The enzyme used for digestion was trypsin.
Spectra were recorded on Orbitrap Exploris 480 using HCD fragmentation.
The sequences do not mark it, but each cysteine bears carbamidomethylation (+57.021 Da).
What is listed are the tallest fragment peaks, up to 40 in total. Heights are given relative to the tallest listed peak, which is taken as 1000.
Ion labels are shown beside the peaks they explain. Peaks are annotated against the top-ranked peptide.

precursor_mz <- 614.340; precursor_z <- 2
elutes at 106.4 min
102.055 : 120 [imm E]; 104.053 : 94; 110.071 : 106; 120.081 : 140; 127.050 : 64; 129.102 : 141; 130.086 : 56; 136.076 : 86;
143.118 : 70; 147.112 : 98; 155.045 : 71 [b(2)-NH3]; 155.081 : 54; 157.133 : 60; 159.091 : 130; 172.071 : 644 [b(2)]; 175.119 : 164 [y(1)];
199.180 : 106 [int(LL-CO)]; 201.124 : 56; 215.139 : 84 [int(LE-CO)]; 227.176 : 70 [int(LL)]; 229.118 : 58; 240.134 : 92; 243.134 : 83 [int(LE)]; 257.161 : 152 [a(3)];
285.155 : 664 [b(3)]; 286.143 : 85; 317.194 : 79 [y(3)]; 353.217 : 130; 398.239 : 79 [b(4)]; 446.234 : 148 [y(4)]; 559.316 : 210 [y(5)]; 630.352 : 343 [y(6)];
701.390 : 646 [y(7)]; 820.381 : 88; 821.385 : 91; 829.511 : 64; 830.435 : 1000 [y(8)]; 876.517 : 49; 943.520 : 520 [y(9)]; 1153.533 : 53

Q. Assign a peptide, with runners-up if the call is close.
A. GNLLEAAIEAAR
Assignment confidence: 0.99

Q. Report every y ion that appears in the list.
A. y1, y3, y4, y5, y6, y7, y8 and y9.